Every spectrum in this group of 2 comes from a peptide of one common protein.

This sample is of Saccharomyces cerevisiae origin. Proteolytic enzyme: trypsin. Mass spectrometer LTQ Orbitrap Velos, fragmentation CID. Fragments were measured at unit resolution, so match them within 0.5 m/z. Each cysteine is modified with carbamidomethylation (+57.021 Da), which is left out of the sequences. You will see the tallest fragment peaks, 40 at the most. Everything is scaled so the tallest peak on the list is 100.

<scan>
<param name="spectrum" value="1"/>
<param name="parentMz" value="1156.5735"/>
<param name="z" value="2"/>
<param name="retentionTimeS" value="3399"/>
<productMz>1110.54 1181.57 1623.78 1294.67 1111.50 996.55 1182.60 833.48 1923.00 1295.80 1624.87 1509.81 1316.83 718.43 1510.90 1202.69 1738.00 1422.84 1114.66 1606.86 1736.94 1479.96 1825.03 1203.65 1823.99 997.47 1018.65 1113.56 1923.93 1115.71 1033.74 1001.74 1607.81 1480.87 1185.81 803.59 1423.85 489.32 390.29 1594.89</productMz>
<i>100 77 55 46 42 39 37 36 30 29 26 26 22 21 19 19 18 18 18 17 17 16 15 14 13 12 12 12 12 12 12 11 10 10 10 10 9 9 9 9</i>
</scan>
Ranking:
1) VFESLINSQLANYDTQVQDK, probability 0.99
Matched peaks:
| m/z | ion |
|---|---|
| 390.29 | y3 |
| 489.32 | y4 |
| 718.43 | y6 |
| 803.59 | b7 |
| 833.48 | y7 |
| 996.55 | y8 |
| 997.47 | y8 iso1 |
| 1018.65 | b9 |
| 1033.74 | y18^2+ |
| 1110.54 | y9 |
| 1111.50 | y9 iso1 |
| 1114.66 | b10-17 |
| 1115.71 | b10-17 iso1 |
| 1181.57 | y10 |
| 1182.60 | y10 iso1 |
| 1202.69 | b11 |
| 1203.65 | b11 iso1 |
| 1294.67 | y11 |
| 1295.80 | y11 iso1 |
| 1316.83 | b12 |
| 1422.84 | y12 |
| 1423.85 | y12 iso1 |
| 1479.96 | b13 |
| 1480.87 | b13 iso1 |
| 1509.81 | y13 |
| 1510.90 | y13 iso1 |
| 1594.89 | b14 |
| 1606.86 | y14-17 |
| 1607.81 | y14-17 iso1 |
| 1623.78 | y14 |
| 1624.87 | y14 iso1 |
| 1736.94 | y15 |
| 1738.00 | y15 iso1 |
| 1823.99 | b16 |
| 1825.03 | b16 iso1 |
| 1923.00 | b17 |
| 1923.93 | b17 iso1 |

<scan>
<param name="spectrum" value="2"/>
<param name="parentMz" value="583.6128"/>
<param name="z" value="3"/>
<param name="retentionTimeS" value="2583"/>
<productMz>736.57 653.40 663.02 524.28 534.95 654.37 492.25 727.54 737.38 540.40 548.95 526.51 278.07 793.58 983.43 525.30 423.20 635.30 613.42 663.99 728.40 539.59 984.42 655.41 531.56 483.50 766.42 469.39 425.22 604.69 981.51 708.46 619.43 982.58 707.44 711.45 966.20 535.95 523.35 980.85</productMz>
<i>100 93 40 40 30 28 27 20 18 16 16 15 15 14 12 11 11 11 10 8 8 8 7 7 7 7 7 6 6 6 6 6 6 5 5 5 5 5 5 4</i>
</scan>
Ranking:
1) YNFSNKNDIETFTR, probability 0.99
Matched peaks:
| m/z | ion |
|---|---|
| 278.07 | b2 |
| 423.20 | y3 |
| 425.22 | b3 |
| 492.25 | b8^2+ |
| 524.28 | y4 |
| 525.30 | y4 iso1 |
| 548.95 | b9^2+ |
| 613.42 | b10^2+ |
| 619.43 | y10^2+ |
| 635.30 | y5-18 |
| 653.40 | y5 |
| 654.37 | y5 iso1 |
| 663.02 | y11^2+ |
| 727.54 | y12-18^2+ |
| 736.57 | y12^2+ |
| 766.42 | y6 |
| 793.58 | y13^2+ |
| 983.43 | b8 |
| 984.42 | b8 iso1 |

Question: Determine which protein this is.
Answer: Recyclin-1 (RCY1, P39531).

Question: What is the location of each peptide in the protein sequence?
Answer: YNFSNKNDIETFTR (140-153), VFESLINSQLANYDTQVQDK (368-387).

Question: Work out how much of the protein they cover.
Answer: Residue count: 34 covered of 840 total (4%).